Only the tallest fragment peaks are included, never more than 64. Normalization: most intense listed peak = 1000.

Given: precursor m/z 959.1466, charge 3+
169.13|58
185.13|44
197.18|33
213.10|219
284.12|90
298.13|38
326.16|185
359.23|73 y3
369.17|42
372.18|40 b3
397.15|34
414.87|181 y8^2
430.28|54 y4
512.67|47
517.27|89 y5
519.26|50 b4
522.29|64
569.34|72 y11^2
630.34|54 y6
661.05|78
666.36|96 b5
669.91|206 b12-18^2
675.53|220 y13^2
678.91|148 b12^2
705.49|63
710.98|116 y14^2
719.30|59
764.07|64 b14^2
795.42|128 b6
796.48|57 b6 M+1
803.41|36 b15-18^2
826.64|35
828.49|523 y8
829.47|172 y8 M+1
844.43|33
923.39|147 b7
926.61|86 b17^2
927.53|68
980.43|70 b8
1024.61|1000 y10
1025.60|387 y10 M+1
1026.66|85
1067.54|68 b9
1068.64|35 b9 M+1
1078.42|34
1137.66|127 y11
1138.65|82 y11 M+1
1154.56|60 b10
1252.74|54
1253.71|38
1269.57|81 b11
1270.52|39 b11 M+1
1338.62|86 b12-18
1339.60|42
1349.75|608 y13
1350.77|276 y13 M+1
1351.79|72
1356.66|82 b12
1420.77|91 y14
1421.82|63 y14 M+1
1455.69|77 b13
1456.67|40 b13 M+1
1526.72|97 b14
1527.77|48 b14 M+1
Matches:
- RSQFFEQGSSDSVAPDLPVPTLSAPSR - firm, 99%
Molecular formula: C125H195N35O43
Matched intensity: 80%
Bonds covered: 19 of 26
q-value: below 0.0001
Source protein: LIM domain only 7 (Lmo7, E9PYF4)
Observed mass: 2874.418 Da

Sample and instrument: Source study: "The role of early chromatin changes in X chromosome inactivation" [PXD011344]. Sample source (organism): Mus musculus. Sample details: strain: TX1072 female embryonic stem cell line or derived clone; material: embryonic stem cell nuclear extract; extract: anti-FLAG immunoprecipitation, on-bead digest. The peptides come from proteins digested with trypsin. Mass spectrometer: Orbitrap Fusion. Fragmentation method: HCD. Low-resolution MS/MS; allow 0.5 m/z on fragment masses.